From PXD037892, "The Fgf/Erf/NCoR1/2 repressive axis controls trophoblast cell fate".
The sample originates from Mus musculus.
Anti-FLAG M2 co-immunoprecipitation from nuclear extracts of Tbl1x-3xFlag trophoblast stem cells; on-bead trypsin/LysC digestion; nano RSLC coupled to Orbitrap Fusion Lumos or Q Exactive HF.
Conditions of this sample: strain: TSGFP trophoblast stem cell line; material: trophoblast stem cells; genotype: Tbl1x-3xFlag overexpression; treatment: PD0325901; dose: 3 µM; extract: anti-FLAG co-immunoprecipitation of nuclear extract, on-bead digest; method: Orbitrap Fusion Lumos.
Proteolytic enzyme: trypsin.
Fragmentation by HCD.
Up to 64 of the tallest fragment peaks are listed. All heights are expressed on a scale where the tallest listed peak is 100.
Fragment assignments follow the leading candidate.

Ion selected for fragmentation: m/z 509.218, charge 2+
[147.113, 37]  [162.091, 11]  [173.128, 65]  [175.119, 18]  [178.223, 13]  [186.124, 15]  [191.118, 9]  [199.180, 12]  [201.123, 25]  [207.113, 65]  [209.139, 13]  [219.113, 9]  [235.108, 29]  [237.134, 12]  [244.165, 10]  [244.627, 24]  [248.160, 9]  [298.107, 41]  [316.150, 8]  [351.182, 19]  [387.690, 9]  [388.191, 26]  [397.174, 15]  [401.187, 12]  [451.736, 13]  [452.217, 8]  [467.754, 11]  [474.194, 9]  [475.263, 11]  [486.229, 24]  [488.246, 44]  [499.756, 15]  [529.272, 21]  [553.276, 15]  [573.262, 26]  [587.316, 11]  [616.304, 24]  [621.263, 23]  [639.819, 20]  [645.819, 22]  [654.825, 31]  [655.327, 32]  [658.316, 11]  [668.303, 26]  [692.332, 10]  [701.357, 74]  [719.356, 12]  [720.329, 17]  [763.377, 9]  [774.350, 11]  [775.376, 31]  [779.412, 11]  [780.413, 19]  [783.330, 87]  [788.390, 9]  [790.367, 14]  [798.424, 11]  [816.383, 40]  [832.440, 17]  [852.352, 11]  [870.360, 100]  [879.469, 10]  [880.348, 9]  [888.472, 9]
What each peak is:
  147.113 y1
  298.107 y2
  397.174 y3
  553.276 y4
  668.303 y5
  783.330 y6
  870.360 y7
  235.108 b2
  621.263 b5
  720.329 b6
  852.352 y7-18
  207.113 a2
  692.332 a6
  474.194 internal SDDR
  486.229 internal DDRV
Peptide candidates:
1) FSDDRVC[+47.9847]K: very likely
Theoretical neutral mass: 1016.4233 Da
Bond coverage: 7 of 7
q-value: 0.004
Source protein: Putative RNA-binding protein Luc7-like 2 (Luc7l2, Q7TNC4)